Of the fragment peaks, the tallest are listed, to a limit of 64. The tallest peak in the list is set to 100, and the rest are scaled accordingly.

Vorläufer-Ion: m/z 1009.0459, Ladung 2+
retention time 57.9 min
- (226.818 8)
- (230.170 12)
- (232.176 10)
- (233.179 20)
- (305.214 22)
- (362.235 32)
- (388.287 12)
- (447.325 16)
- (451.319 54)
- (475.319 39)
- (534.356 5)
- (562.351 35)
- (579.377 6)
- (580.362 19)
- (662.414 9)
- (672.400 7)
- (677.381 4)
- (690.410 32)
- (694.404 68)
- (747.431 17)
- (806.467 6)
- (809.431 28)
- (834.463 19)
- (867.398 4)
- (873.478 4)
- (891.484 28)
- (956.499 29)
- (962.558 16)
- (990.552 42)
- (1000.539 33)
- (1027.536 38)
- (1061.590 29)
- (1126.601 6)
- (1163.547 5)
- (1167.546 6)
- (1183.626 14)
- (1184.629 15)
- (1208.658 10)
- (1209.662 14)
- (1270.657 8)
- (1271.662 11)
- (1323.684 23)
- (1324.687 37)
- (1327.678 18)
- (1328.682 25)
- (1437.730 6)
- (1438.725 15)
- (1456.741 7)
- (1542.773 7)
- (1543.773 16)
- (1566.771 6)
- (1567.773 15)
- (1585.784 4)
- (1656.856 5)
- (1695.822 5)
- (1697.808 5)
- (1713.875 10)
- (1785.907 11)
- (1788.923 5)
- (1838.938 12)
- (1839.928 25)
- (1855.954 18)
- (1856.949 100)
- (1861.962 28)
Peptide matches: {"[+304.2071]-GLSQGSGVAFDNEK[+304.2071]": "99%"}
Formula: C75[13C]14H143N19[15N]4O29
Precursor mass error: -0.0 ppm
Explained intensity: 66%
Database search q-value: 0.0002
Observed mass: 2016.077 Da
Order not fixed by the main ion series: none
Peak annotations: 305.214 [cleaved tag], 362.235 [b(1)], 447.325 [a(2)], 451.319 [y(1)], 475.319 [b(2)], 534.356 [a(3)], 562.351 [b(3)], 580.362 [y(2)], 662.414 [a(4)], 672.400 [b(4)-H2O], 677.381 [y(3)-NH3], 690.410 [b(4)], 694.404 [y(3)], 747.431 [b(5)], 806.467 [a(6)], 809.431 [y(4)], 834.463 [b(6)], 873.478 [b(7)-H2O], 891.484 [b(7)], 956.499 [y(5)], 962.558 [a(8)], 990.552 [b(8)], 1000.539 [prec-NH3++], 1027.536 [y(6)], 1061.590 [b(9)], 1126.601 [y(7)], 1183.626 [y(8)], 1184.629 [y(8) M+1], 1208.658 [b(10)], 1209.662 [b(10) M+1], 1270.657 [y(9)], 1271.662 [y(9) M+1], 1323.684 [b(11)], 1327.678 [y(10)], 1328.682 [y(10) M+1], 1437.730 [b(12)], 1542.773 [y(12)], 1566.771 [b(13)]

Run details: Digestion was done with trypsin. The instrument used was Orbitrap Fusion Lumos.